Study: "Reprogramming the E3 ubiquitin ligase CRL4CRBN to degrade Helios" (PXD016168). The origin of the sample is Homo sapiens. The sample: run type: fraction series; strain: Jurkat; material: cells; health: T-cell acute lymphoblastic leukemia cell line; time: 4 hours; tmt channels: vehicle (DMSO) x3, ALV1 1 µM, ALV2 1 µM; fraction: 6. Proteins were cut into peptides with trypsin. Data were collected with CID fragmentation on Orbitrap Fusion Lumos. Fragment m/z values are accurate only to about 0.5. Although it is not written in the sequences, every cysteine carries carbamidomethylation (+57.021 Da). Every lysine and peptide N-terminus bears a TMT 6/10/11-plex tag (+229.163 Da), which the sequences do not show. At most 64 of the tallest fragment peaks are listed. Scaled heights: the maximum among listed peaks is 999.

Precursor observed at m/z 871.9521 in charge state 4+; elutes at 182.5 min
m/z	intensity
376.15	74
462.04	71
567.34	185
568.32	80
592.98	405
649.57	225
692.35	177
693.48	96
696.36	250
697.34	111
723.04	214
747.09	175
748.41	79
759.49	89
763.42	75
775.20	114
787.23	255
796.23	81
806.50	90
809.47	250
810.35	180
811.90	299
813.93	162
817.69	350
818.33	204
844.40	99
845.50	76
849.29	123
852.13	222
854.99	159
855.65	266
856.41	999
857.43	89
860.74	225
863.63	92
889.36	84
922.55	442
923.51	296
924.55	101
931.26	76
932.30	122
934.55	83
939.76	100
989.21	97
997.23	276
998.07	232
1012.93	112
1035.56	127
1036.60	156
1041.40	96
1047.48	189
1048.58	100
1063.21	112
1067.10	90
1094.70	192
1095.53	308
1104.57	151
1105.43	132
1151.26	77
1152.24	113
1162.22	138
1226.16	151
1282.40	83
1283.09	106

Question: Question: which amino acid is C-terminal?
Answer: Arginine (R).

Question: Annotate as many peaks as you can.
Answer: y8²⁺ 462.04 | y5 567.34 | y5 isotope 568.32 | b9²⁺ 592.98 | b10²⁺ 649.57 | b4 692.35 | b4 isotope 693.48 | y6 696.36 | y6 isotope 697.34 | b11²⁺ 723.04 | y13²⁺ 747.09 | b5 763.42 | y7 809.47 | y15²⁺ 854.99 | y8 922.55 | y8 isotope 923.51 | b7 934.55 | b15²⁺ 939.76 | b16²⁺ 997.23 | y9 1035.56 | b8 1047.48 | b8 isotope 1048.58 | y19²⁺ 1094.70 | b18-H2O²⁺ 1095.53 | b18²⁺ or b28³⁺ 1104.57 | y20²⁺ 1151.26 | b21²⁺ 1282.40

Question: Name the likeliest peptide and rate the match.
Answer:
1. FLSDANGLHLFQM[Oxidation]GTDSQNQILLEHAALR: 99%

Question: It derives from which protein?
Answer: Lysine-specific demethylase 3B (KDM3B, Q7LBC6), residues 147 to 175.

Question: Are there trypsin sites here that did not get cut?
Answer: No missed sites.

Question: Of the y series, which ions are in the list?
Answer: y5, y6, y7, y8, y9, y13, y15, y19 and y20.